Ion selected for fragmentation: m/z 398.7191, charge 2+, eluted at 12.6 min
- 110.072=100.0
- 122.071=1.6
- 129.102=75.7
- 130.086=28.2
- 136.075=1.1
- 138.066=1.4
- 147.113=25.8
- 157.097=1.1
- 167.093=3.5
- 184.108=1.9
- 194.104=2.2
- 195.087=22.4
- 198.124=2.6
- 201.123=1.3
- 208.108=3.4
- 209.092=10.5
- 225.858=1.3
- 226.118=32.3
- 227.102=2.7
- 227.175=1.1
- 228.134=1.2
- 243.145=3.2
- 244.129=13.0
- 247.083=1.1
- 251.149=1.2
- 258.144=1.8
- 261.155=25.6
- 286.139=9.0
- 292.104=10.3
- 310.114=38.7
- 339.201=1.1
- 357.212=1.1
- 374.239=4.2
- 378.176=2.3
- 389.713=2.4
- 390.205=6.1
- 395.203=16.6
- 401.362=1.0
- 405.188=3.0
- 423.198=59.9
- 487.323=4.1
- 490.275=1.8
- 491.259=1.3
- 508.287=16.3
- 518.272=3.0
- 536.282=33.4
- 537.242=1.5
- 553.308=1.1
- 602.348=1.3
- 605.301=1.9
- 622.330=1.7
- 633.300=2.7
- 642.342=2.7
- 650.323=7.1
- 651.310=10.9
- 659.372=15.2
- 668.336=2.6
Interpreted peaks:
mz,ion
147.11,y1
261.16,y2
374.24,y3
487.32,y4
602.35,y5
659.37,y6
195.09,b2
310.11,b3
423.20,b4
536.28,b5
650.32,b6
129.10,y1-H2O
130.09,y1-NH3
243.15,y2-H2O
244.13,y2-NH3
357.21,y3-NH3
642.34,y6-NH3
292.10,b3-H2O
405.19,b4-H2O
518.27,b5-H2O
633.30,b6-NH3
167.09,a2
395.20,a4
508.29,a5
622.33,a6
389.71,precursor-H2O++
390.21,precursor-NH3++
227.18,internal-LL
228.13,internal-LN
286.14,internal-GDL
110.07,Imm-H
Peptide candidates:
1) HGDLLNK | high, 99%
Modifications: none
Molecular formula: C34H57N11O11
Explained intensity: 85%
Bonds covered: 6 of 6

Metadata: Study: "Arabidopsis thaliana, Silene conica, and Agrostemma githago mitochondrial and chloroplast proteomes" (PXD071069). The sample: organism: Arabidopsis thaliana; strain: Col-0; material: purified chloroplasts from rosette leaves; time: about 9 weeks after sowing; medium: potting mix, short day (10 h light); extract: PreOmics iST lysis, S-trap tryptic digest. The protease used was trypsin. For these measurements the instrument was Q Exactive HF and fragmentation was done by HCD.